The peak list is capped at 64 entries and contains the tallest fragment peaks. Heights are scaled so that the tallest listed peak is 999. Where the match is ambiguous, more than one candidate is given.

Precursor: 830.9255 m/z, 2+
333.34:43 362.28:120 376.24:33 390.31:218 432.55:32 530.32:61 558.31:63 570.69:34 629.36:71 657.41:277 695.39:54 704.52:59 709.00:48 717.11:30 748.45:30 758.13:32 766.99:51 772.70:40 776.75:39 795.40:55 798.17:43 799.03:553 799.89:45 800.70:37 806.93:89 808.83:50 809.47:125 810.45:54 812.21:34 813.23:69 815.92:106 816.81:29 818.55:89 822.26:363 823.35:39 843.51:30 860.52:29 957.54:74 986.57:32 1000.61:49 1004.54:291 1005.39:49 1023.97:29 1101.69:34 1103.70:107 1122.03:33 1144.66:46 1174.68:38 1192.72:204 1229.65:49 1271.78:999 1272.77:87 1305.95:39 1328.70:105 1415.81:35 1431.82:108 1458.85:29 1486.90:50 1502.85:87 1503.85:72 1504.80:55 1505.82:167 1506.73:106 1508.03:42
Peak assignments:
333.34 → y3 +SAR
704.52 → y8
818.55 → y9 +N
1004.54 → y10 +W
1103.70 → y11 +V
1174.68 → y12 +A
1271.78 → y13 +P
390.31 → b1 +[+229.1629]-C[+57.0215]
558.31 → b3 +PA
657.41 → b4 +V
843.51 → b5 +W
957.54 → b6 +N
1101.69 → b8 +GS
1229.65 → b10 +GA
1328.70 → b11 +V
1415.81 → b12 +S
1486.90 → b13 +A
362.28 → a1
530.32 → a3
1458.85 → a13
822.26 → precursor-H2O++
1005.39 → y10 isotope
1272.77 → y13 isotope
Interpretation: [+229.1629]-C[+57.0215]PAVWNGSGAVSAR (high)
Modified residues: a TMT 6/10/11-plex tag on the N-terminus and carbamidomethylation on C1; Molecular formula: C68[13C]4H114N21[15N]O21S; Calculated mass: 1659.8354 Da; Matched intensity: 53%; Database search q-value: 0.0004; Protein match: Syntaxin-binding protein 3 (Stxbp3, Q60770); Location: 501-514; Order not fixed by the main ion series: G7-S8, G9-A10

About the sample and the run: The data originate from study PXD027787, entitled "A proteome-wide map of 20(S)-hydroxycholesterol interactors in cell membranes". Derived from Mus musculus. Sample conditions: strain: NIH3T3; material: cell lysate; extract: biotinylated 20(S)-hydroxycholesterol probe pulldown; method: TMT10plex labelling, real-time search. Digestion was done with trypsin. Note that fragmentation was by CID. MS2 resolution: low (0.5 m/z tolerance).